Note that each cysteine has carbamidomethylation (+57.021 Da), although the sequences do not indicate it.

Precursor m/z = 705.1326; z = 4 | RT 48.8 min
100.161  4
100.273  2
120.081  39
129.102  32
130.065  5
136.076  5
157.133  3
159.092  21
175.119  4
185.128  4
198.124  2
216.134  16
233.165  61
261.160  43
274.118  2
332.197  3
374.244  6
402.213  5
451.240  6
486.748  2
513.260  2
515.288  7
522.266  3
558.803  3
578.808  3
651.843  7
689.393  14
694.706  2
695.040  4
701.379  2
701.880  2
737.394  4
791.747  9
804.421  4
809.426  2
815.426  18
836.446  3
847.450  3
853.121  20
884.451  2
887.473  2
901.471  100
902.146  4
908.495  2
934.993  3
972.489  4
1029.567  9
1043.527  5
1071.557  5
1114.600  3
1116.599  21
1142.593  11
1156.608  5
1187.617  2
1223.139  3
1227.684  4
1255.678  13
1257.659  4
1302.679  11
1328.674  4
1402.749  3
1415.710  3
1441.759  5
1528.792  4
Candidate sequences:
- LFIAYQGRPTPTAVWSKPDSNLSLR, probability 0.99
Calculated monoisotopic mass: 2816.4973 Da
Precursor mass error: +1.4 ppm
Species: Homo sapiens
Stretches of unproven order: G7-R8, P9-A13, S20-L24
Fragment assignments: y1 (175.119); y6 (689.393); y7 (804.421); y8 (901.471); y8^2+ (451.240); y9 (1029.567); y9^2+ (515.288); y10 (1116.599); y10^2+ (558.803); y11 (1302.679); y11^2+ (651.843); y12^2+ (701.379); y17^2+ (934.993); y19^3+ (694.706); y20^3+ (737.394); y21^3+ (791.747); y22^3+ (815.426); y23^3+ (853.121); y24^3+ (902.146); b2 (261.160); b3 (374.244); y8-NH3 (884.451); a2 (233.165); internal IA-CO (157.133); internal IA (185.128); internal SK-H2O (198.124); internal SK (216.134); internal WS (274.118); internal FIA (332.197); internal WSK (402.213); imm. F (120.081); imm. Y (136.076); imm. W (159.092); y19^3+ iso1 (695.040); y12^2+ iso1 (701.880)

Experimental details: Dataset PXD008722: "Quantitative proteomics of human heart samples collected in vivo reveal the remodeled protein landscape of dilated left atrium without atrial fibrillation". The sample derives from Homo sapiens. Digested with trypsin. MS2 spectra: HCD, acquired on Q Exactive.